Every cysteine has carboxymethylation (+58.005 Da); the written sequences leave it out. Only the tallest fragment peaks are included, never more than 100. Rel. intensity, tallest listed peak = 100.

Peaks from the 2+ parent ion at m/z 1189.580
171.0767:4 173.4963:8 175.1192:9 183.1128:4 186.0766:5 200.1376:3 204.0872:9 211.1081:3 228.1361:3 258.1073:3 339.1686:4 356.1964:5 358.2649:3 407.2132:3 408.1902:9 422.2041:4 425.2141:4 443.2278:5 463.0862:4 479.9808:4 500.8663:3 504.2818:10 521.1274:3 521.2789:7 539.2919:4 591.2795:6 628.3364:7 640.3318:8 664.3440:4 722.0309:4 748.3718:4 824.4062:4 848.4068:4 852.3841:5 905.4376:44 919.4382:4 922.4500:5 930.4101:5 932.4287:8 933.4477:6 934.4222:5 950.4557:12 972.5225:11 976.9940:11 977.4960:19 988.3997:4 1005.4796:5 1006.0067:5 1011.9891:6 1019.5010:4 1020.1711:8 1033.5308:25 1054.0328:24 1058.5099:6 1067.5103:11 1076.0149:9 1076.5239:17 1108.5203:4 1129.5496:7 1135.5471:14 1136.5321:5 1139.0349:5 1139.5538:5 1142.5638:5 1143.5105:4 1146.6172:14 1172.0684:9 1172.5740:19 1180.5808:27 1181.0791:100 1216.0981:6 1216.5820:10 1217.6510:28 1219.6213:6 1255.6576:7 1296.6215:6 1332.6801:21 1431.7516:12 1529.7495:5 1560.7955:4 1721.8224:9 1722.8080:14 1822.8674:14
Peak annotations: 1181.0791 = precursor-NH3++, 905.4376 = y8, 1217.6510 = y11, 1180.5808 = precursor-H2O++, 1033.5308 = y9, 1332.6801 = y12, 1076.5239 = y19++ 13C, 1822.8674 = y16, 1146.6172 = y10, 1431.7516 = y13, 1067.5103 = y19-NH3++, 504.2818 = y4, 1076.0149 = y19++, 1721.8224 = y15, 175.1192 = y1, 640.3318 = b6-NH3, 1011.9891 = y18++, 356.1964 = b3, 443.2278 = b4, 1560.7955 = y14, 848.4068 = y7, 1143.5105 = b10-H2O, 339.1686 = b3-NH3, 425.2141 = b4-H2O, 539.2919 = b5-NH3, 228.1361 = b2, 211.1081 = b2-NH3, 200.1376 = a2
Best hit: QVQSLTCEVDALKGTNESLER
Probability correct: 0.99
Theoretical neutral mass: 2377.1431 Da
Share of listed intensity explained: 52%
Bonds covered: 15 of 20
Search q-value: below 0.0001
Neutral mass: 2377.145 Da
Order taken from the database: Q1-V2, T15-E17, S18-E20

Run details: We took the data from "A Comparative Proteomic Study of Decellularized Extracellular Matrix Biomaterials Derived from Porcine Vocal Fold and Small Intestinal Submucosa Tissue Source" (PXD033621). Organism(s): Sus scrofa. Vocal fold dECM made by NaCl lysis, nuclease and isopropanol washes, then cryomilling. Lysates run as a single stacking gel band, reduced with DTT, alkylated with iodoacetic acid, trypsin digested. Nano-LC C18 3 h gradient, Orbitrap Fusion, HCD top speed. Sample conditions: material: vocal fold; treatment: decellularized. Proteolysis was carried out with trypsin. Tandem mass spectra were obtained on Orbitrap Fusion.